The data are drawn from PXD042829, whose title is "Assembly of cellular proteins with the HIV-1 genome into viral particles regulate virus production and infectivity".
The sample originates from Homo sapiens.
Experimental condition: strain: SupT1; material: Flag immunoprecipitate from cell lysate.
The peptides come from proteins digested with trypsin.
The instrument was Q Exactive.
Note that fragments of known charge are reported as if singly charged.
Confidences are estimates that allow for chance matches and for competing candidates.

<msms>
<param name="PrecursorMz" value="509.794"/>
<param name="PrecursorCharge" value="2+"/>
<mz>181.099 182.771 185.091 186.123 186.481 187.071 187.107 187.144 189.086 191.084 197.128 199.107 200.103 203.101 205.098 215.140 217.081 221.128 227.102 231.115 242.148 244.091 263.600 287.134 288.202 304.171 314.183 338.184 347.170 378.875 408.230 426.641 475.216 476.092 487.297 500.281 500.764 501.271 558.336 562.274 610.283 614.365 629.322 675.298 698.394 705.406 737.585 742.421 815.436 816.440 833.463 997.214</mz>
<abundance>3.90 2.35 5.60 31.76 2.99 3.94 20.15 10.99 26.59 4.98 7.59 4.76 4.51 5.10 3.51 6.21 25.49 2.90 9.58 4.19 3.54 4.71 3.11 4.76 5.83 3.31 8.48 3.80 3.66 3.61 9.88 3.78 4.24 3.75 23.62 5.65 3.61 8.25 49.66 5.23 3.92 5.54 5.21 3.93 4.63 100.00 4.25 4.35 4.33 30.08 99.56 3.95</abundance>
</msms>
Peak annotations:
mz,ion
288.20,y2
487.30,y4
558.34,y5
705.41,y6
833.46,y7
186.12,b2
314.18,b3
816.44,y7-NH3
200.10,internal-AQ
347.17,internal-QFA
Best match: GKQFAQALR [99%]
Mods: none; Formula: C45H75N15O12; Monoisotopic mass: 1017.5720 Da; Matched intensity: 58%; Organism: Homo sapiens; Measured neutral mass: 1017.573 Da